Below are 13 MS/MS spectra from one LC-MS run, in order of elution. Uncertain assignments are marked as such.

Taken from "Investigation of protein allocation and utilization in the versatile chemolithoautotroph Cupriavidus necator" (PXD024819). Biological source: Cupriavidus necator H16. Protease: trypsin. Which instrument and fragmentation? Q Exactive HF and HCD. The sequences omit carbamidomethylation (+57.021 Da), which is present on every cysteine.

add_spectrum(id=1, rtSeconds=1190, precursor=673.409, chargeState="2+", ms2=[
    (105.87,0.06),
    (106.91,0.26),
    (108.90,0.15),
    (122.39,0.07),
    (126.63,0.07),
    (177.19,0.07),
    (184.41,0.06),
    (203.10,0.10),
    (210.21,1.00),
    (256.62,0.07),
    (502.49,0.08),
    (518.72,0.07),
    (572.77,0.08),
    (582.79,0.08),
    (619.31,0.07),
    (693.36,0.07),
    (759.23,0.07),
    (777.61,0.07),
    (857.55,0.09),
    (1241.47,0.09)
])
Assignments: nothing assigned
Possible peptides: no confident match

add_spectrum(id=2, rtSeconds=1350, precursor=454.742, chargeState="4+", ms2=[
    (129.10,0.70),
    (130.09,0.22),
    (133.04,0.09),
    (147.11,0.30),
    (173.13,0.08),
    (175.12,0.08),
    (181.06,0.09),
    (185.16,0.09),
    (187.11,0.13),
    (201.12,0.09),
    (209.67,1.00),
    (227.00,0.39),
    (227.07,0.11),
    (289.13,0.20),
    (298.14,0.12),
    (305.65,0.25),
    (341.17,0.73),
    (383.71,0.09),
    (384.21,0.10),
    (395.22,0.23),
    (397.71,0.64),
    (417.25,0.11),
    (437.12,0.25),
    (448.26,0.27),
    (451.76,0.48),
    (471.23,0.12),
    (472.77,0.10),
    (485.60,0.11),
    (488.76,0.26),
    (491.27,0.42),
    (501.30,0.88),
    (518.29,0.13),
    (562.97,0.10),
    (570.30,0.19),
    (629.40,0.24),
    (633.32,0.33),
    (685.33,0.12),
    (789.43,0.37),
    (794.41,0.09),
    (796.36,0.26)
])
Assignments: nothing assigned
Possible peptides: no confident match

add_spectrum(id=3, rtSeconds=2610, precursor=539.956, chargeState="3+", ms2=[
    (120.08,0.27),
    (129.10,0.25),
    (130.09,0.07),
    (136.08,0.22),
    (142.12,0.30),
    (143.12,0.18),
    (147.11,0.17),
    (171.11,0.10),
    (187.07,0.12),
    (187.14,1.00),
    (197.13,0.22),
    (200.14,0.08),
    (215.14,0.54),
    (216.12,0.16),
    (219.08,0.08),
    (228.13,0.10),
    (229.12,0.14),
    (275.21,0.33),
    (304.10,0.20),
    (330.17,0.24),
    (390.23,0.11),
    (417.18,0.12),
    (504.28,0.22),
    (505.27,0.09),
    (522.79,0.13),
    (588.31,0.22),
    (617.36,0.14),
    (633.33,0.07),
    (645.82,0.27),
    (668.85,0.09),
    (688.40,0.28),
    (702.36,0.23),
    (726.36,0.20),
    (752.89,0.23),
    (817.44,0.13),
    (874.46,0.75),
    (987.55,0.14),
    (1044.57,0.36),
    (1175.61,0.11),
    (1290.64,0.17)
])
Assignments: nothing assigned
Possible peptides: no peptide assigned

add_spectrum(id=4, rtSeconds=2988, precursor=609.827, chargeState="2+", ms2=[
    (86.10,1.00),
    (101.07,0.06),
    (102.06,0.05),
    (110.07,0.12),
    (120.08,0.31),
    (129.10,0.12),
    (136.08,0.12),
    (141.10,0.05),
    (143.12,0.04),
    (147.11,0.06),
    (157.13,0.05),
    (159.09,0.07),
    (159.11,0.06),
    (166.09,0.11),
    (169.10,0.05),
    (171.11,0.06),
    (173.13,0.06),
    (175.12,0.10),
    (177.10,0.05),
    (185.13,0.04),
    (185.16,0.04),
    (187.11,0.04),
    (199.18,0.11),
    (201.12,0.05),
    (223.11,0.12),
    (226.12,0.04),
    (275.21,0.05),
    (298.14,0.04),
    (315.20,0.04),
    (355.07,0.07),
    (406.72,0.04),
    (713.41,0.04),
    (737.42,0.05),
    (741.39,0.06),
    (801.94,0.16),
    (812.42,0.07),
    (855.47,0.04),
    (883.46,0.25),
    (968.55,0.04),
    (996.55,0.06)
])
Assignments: nothing assigned
Possible peptides: no confident match

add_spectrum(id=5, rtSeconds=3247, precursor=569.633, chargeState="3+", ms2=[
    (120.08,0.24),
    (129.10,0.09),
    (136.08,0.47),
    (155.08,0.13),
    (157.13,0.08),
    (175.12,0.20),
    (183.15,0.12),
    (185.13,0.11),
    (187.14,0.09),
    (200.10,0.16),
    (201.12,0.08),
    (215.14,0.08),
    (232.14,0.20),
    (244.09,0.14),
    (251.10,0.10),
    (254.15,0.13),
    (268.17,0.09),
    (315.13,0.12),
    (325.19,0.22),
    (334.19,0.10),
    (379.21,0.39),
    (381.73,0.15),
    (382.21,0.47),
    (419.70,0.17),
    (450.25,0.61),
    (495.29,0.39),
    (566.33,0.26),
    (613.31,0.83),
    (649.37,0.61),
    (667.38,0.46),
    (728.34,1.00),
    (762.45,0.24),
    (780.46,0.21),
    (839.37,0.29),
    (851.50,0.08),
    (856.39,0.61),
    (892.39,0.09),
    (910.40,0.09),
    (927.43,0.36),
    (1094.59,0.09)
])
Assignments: nothing assigned
Possible peptides: unassigned

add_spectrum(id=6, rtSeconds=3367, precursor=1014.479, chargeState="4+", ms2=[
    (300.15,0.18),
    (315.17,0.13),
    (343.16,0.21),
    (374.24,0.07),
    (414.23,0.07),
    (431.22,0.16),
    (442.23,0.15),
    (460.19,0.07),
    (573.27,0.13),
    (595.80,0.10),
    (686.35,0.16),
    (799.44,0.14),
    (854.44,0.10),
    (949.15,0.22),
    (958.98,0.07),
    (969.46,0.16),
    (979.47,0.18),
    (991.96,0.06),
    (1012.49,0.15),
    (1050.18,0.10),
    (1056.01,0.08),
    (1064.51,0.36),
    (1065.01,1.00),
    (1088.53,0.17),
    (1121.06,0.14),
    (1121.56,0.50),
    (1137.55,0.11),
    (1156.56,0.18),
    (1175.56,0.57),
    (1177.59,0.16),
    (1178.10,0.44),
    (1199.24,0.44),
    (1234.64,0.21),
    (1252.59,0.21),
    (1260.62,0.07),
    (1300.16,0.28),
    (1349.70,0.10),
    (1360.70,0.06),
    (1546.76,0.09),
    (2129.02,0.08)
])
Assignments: y6++ (431.22); y9++ +ITD (595.80); y26+++ (979.47); y27+++ +V (1012.49); y28+++ +I (1050.18); y29+++ +D (1088.53); y30+++ +F (1137.55); y31+++ +G (1156.56); y32+++ +G (1175.56); y33+++ +A (1199.24); y34+++ +C (1252.59); b3 +DAL (300.15); b4 +C (460.19)
Possible peptides:
1. DALCAGGFDIVGTCARPSESTSGEVVLDITDLEQCRR - 0.90
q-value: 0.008
Protein's organism: Cupriavidus necator

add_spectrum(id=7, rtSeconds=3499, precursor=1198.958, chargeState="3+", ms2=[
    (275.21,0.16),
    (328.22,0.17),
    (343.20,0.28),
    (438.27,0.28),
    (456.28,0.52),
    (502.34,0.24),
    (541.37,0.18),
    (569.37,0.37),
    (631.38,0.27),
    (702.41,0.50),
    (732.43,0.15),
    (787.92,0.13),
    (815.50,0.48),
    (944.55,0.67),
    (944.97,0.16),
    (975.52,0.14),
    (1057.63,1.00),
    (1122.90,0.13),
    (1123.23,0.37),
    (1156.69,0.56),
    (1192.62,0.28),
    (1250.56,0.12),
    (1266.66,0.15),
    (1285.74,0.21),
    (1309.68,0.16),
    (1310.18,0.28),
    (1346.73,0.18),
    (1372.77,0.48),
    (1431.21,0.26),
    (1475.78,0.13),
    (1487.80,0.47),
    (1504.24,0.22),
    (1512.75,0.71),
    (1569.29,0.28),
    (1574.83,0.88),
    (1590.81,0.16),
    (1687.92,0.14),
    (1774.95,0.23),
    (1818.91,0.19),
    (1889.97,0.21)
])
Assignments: nothing assigned
Possible peptides: unassigned

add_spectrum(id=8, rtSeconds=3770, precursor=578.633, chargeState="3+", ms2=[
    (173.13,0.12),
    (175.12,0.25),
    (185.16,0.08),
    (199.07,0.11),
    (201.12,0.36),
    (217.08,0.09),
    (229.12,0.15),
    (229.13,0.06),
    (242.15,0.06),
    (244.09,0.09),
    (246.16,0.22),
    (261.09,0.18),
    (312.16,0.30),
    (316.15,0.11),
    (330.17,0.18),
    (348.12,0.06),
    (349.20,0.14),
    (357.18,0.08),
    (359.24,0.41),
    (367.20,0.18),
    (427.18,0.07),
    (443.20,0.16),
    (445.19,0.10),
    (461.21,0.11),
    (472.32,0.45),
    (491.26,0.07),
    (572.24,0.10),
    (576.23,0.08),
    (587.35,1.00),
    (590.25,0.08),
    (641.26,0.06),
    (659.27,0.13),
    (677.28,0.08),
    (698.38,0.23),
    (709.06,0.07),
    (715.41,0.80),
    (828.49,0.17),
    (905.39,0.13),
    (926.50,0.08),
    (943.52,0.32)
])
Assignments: nothing assigned
Possible peptides: unknown

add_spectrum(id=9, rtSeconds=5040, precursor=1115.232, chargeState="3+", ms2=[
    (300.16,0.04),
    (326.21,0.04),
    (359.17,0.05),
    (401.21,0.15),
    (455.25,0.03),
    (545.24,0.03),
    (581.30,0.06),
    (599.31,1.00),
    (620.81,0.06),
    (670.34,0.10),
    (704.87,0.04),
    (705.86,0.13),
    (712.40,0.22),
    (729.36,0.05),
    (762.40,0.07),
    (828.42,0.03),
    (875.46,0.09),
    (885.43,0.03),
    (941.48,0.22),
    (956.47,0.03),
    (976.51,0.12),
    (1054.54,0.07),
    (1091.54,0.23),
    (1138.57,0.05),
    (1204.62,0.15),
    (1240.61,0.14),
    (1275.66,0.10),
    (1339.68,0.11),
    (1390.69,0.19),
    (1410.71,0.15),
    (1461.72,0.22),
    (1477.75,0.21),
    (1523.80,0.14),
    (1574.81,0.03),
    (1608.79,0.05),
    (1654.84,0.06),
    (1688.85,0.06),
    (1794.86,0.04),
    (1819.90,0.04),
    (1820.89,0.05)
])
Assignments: y3 +PER (401.21); y6 +IPT (712.40); y7 +Y (875.46); y13-NH3++ (729.36); internal-LEG (300.16)
Possible peptides:
1. LALEGDKGELGEVAIM[Oxidation]NLADALDNYIPTPER - 0.60

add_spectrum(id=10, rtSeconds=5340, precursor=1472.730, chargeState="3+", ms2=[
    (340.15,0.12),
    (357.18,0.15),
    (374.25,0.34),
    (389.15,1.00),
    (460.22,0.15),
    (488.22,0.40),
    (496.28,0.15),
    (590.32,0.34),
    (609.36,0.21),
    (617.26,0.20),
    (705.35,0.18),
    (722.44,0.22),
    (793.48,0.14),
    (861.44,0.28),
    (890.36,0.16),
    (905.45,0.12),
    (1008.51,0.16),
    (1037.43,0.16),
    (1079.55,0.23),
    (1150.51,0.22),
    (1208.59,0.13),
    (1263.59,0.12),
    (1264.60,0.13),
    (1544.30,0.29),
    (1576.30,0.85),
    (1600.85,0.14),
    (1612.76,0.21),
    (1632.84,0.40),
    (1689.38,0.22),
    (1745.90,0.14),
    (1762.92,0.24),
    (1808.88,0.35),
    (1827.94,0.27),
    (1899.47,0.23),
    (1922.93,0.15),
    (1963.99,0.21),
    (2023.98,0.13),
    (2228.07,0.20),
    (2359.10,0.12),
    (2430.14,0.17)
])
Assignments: nothing assigned
Possible peptides: no reliable match

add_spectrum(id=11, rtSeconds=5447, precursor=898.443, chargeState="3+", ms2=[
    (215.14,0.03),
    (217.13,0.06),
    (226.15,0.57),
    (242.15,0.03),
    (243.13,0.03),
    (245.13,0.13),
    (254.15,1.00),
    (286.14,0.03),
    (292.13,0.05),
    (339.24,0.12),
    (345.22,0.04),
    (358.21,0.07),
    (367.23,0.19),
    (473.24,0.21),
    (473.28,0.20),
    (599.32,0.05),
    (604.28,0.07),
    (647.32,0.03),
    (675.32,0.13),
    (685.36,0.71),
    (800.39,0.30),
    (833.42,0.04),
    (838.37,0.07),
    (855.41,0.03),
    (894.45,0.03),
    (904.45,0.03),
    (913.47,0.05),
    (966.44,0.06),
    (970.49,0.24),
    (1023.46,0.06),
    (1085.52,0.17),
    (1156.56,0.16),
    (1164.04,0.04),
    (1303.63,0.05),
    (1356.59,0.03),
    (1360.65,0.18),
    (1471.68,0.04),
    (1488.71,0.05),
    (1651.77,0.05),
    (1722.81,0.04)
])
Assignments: nothing assigned
Possible peptides: no confident match

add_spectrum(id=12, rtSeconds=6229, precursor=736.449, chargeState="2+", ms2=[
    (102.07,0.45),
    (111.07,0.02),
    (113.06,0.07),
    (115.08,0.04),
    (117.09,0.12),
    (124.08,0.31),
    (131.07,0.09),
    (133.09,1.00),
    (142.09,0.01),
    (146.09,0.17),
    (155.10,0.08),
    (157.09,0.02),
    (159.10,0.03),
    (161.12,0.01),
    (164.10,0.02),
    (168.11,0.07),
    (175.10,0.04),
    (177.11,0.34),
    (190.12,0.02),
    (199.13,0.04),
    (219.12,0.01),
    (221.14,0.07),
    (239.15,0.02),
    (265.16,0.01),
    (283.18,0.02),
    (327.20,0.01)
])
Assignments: nothing assigned
Possible peptides: none found

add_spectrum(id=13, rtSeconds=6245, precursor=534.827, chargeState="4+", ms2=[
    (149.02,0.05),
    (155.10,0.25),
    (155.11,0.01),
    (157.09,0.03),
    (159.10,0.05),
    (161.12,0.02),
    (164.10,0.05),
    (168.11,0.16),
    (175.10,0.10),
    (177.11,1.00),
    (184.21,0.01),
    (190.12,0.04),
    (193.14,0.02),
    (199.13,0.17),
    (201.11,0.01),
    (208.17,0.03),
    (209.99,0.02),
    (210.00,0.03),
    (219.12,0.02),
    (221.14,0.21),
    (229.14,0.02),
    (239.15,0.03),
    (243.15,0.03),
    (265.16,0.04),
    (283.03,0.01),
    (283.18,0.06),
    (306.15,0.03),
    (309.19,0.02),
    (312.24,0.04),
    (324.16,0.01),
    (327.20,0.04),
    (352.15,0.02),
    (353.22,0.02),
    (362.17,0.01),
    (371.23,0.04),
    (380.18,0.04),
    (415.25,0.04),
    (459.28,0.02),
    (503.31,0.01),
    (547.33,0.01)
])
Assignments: nothing assigned
Possible peptides: not identified